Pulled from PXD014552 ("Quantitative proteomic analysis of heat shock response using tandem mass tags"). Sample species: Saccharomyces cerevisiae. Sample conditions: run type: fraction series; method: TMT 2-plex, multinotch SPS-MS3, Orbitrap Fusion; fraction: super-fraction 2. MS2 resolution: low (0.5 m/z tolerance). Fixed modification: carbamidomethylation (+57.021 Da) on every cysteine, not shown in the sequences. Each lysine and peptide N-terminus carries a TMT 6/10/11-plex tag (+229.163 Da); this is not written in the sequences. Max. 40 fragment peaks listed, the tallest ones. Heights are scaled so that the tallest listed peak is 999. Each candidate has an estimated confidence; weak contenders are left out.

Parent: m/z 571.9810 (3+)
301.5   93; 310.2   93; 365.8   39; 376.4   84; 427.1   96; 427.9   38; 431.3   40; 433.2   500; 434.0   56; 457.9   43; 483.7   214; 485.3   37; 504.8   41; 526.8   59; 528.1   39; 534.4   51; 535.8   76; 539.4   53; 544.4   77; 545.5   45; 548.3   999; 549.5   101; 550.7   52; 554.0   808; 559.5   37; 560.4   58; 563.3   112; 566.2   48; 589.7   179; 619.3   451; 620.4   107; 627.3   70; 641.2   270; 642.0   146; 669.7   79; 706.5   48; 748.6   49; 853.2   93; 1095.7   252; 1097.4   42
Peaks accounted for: 376.4 -> y1 +K; 433.2 -> y2 +G; 619.3 -> y3 +W; 310.2 -> y3(2+); 431.3 -> y5(2+) +LE; 504.8 -> y6(2+) +M[Oxidation]; 706.5 -> b4; 853.2 -> b5 +M[Oxidation]; 427.1 -> b5(2+); 483.7 -> b6(2+) +L; 1095.7 -> b7 +E; 548.3 -> b7(2+); 641.2 -> b8(2+) +W; 559.5 -> b3-18; 539.4 -> b7-18(2+); 566.2 -> p-18(3+); 434.0 -> y2 isotope; 620.4 -> y3 isotope
Peptide: AYLEM[Oxidation]LEWGK
Confidence: 99%
Calculated mass: 1712.9213 Da | Explained intensity: 60% | Bonds covered: 6 of 9 | Protein match: N-terminal acetyltransferase A complex subunit NAT1 (NAT1, P12945) | Organism: Saccharomyces cerevisiae | Measured neutral mass: 1712.921 Da